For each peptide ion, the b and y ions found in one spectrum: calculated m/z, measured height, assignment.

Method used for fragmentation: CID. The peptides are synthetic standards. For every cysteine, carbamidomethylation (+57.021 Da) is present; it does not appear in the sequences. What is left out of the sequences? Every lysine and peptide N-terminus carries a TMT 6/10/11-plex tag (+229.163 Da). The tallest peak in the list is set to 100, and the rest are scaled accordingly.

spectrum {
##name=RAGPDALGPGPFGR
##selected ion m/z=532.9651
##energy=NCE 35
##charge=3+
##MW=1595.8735
175.119   1 (y1)
238.634   1 (y4^2+)
306.195   1 (b4^2+)
315.672   8 (y6^2+)
344.182   2 (y7^2+)
363.708   100 (b5^2+)
379.209   1 (y3)
399.227   13 (b6^2+)
455.769   17 (b7^2+)
457.308   2 (b2)
476.262   7 (y4)
484.280   17 (b8^2+)
514.330   2 (b3)
561.317   14 (b10^2+)
570.793   1 (y12^2+)
609.843   1 (b11^2+)
611.383   2 (b4)
630.336   15 (y6)
683.377   8 (b12^2+)
687.357   18 (y7)
711.888   6 (b13^2+)
726.410   2 (b5)
797.447   3 (b6)
800.441   3 (y8)
871.478   28 (y9)
910.531   2 (b7)
967.552   3 (b8)
}

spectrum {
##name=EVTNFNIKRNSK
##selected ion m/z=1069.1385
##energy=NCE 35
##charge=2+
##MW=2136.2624
359.213   8 (b1)
376.276   6 (y1)
458.281   9 (b2)
463.308   4 (y2)
559.329   6 (b3)
577.351   9 (y3)
602.401   1 (y6^2+)
659.422   2 (y7^2+)
673.372   12 (b4)
702.916   3 (b8^2+)
732.956   9 (y8^2+)
733.452   13 (y4)
780.967   13 (b9^2+)
789.978   10 (y9^2+)
820.440   7 (b5)
837.988   15 (b10^2+)
840.501   9 (y10^2+)
881.504   34 (b11^2+)
890.036   100 (y11^2+)
934.483   11 (b6)
1047.567   49 (b7)
1090.710   13 (y5)
1203.794   7 (y6)
1317.837   13 (y7)
1404.825   7 (b8)
1464.905   10 (y8)
1560.926   4 (b9)
1578.948   7 (y9)
1674.969   3 (b10)
1679.996   11 (y10)
1762.001   4 (b11)
1779.064   7 (y11)
}

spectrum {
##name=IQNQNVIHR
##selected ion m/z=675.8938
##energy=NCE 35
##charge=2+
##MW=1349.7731
312.178   16 (y2)
343.254   38 (b1)
425.262   17 (y3)
440.741   1 (y7^2+)
471.313   26 (b2)
504.770   2 (y8^2+)
524.330   9 (y4)
585.356   17 (b3)
588.838   28 (b8^2+)
638.373   17 (y5)
713.414   12 (b4)
766.432   15 (y6)
827.457   36 (b5)
880.475   35 (y7)
926.526   73 (b6)
1008.533   82 (y8)
1039.610   100 (b7)
1176.669   69 (b8)
}

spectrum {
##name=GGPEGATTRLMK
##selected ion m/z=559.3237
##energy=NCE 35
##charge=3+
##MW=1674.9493
287.192   10 (b1)
344.213   17 (b2)
376.276   62 (y1)
388.754   10 (y4^2+)
439.278   14 (y5^2+)
441.266   21 (b3)
489.802   10 (y6^2+)
507.316   100 (y2)
525.321   3 (y7^2+)
528.785   83 (b9^2+)
570.308   90 (b4)
585.327   10 (b10^2+)
620.400   79 (y3)
627.330   24 (b5)
650.848   38 (b11^2+)
666.879   28 (y10^2+)
695.390   38 (y11^2+)
698.367   45 (b6)
776.501   3 (y4)
799.415   21 (b7)
900.462   7 (b8)
}

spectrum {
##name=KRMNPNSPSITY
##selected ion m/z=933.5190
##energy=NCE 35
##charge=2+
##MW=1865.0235
283.129   2 (y2)
396.213   2 (y3)
483.245   1 (y4)
580.298   12 (y5)
587.428   7 (b1)
600.358   24 (b6^2+)
643.874   26 (b7^2+)
667.330   5 (y6)
692.400   4 (b8^2+)
735.916   78 (b9^2+)
743.529   8 (b2)
781.373   1 (y7)
792.458   55 (b10^2+)
842.982   100 (b11^2+)
874.570   7 (b3)
878.425   11 (y8)
988.613   46 (b4)
992.468   3 (y9)
1085.665   1 (b5)
1199.708   11 (b6)
1279.610   7 (y11)
1286.740   18 (b7)
1470.825   2 (b9)
1583.909   1 (b10)
}

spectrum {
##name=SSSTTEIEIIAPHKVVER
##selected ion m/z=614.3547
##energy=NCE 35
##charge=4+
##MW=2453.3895
332.877   2 (y6^3+)
365.228   5 (y7^3+)
388.907   5 (y8^3+)
403.230   11 (y3)
404.234   1 (b2)
426.601   6 (y9^3+)
430.282   3 (y5^2+)
464.296   12 (y10^3+)
491.266   3 (b3)
498.811   4 (y6^2+)
502.298   3 (y4)
507.310   9 (y11^3+)
545.005   15 (y12^3+)
547.338   62 (y7^2+)
582.856   75 (y8^2+)
588.019   15 (y13^3+)
592.314   9 (b4)
621.702   2 (y14^3+)
639.398   100 (y9^2+)
651.707   3 (b14^3+)
655.384   2 (y15^3+)
684.395   3 (y16^3+)
684.730   4 (b15^3+)
693.362   10 (b5)
695.940   68 (y10^2+)
713.405   1 (y17^3+)
717.752   2 (b16^3+)
760.462   85 (y11^2+)
798.428   4 (b13^2+)
817.004   9 (y12^2+)
822.404   40 (b6)
881.525   3 (y13^2+)
935.488   6 (b7)
1064.531   16 (b8)
1177.615   3 (b9)
}

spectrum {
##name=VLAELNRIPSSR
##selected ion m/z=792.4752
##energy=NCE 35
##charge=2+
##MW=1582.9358
329.239   59 (b1)
442.323   36 (b2)
446.236   64 (y4)
471.778   9 (y8^2+)
513.360   64 (b3)
559.320   45 (y5)
569.861   23 (b8^2+)
571.817   9 (y10^2+)
618.387   9 (b9^2+)
628.359   14 (y11^2+)
642.402   100 (b4)
661.903   14 (b10^2+)
705.419   68 (b11^2+)
715.421   45 (y6)
755.486   41 (b5)
829.464   9 (y7)
869.529   23 (b6)
942.548   41 (y8)
1025.630   68 (b7)
1071.591   9 (y9)
1138.715   55 (b8)
1142.628   9 (y10)
1255.712   14 (y11)
1322.799   5 (b10)
1409.831   41 (b11)
}

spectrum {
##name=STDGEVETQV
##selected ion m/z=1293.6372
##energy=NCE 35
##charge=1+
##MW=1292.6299
418.250   4 (b2)
533.277   78 (b3)
590.298   6 (b4)
719.341   63 (b5)
818.409   54 (b6)
947.452   100 (b7)
977.442   1 (y9)
1048.500   43 (b8)
1176.558   80 (b9)
}